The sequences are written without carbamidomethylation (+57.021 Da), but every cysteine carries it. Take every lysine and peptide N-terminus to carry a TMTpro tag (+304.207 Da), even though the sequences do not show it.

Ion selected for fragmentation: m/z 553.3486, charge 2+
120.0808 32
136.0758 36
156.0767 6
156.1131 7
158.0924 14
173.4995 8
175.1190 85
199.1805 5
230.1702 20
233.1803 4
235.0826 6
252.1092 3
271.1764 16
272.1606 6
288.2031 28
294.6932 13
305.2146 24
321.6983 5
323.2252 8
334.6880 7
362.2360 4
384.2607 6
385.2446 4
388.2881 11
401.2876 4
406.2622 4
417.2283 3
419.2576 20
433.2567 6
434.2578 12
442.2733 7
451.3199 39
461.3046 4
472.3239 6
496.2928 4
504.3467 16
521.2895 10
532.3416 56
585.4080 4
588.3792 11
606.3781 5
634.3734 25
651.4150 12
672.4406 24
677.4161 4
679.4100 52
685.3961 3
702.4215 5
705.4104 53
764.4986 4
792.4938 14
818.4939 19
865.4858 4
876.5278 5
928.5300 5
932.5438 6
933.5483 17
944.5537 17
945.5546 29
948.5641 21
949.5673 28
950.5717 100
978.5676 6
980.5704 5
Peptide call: ESLALLR (0.50) / ESLAILR (0.50)
Fragment ions, taking the likeliest candidate: y1 at 175.1190 | y2 at 288.2031 | y3 at 401.2876 | y4 at 472.3239 | y5 at 585.4080 | y6 at 672.4406 | b1 at 434.2578 | b2 at 521.2895 | b3 at 634.3734 | b4 at 705.4104 | b5 at 818.4939 | y1-NH3 at 158.0924 | y2-NH3 at 271.1764 | y3-NH3 at 384.2607 | a1 at 406.2622 | a3 at 606.3781 | a4 at 677.4161 | int(SLA) at 272.1606 | int(SLAL) at 385.2446 | tag ion at 305.2146

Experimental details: Origin (species): Rattus norvegicus. The sample: material: whole brain. The protein sample was treated with trypsin for digestion. Fragmentation was carried out by HCD, with Orbitrap Fusion as the instrument.